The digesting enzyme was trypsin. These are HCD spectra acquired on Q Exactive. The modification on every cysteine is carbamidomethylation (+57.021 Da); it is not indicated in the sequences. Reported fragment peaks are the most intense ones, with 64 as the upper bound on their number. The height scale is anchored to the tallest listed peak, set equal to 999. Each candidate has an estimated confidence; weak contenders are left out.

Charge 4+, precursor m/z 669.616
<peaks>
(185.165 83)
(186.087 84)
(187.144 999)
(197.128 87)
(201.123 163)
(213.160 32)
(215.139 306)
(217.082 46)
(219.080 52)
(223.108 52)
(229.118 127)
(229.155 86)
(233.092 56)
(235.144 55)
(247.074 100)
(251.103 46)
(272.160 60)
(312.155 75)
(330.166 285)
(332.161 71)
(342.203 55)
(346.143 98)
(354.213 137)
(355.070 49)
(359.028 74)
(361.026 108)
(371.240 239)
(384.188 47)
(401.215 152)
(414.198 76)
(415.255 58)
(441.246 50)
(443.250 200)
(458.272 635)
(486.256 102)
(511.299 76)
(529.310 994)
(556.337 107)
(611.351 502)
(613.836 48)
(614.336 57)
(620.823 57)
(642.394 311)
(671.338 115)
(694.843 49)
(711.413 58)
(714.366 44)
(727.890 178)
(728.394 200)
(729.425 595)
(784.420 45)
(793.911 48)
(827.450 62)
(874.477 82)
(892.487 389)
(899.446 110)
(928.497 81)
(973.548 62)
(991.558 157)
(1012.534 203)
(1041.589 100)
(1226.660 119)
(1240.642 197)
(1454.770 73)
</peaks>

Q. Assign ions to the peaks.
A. 371.240 y3 +PVR, 458.272 y4 +S, 529.310 y5 +A, 642.394 y6 +L, 729.425 y7 +S, 892.487 y8 +Y, 991.558 y9 +V, 874.477 y16++, 215.139 b2 +TI, 330.166 b3 +D, 443.250 b4 +L, 556.337 b5 +I, 928.497 b8 +KED, 1041.589 b9 +L, 1226.660 b11 +GQ, 613.836 b11++, 1454.770 b13 +ID, 727.890 b13++, 354.213 y3-NH3, 441.246 y4-NH3, 511.299 y5-H2O, 711.413 y7-H2O, 973.548 y9-H2O, 197.128 b2-H2O, 312.155 b3-H2O, 187.144 a2, 415.255 a4, 186.087 int GQ, 201.123 int SL, 219.080 int DM-CO, 223.108 int YS-CO, 229.118 int ID, 233.092 int YS-H2O, 247.074 int DM, 251.103 int YS, 272.160 int SLA, 342.203 int IDL, 346.143 int DMV, 414.198 int DLGQ, 486.256 int IKED, 614.336 b11++ 13C, 728.394 b13++ 13C

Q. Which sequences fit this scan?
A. TIDLIKEDLGQIDMVVYSLASPVR
Assignment confidence: near certain, 99%

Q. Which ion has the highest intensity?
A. m/z 187.144 is assigned as a2, that is, the first 2 residues (TI), charge 1+, minus CO.

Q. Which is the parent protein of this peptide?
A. Enoyl-[acyl-carrier-protein] reductase [NADH] (fabV, B6EHQ2), residues 121 to 144.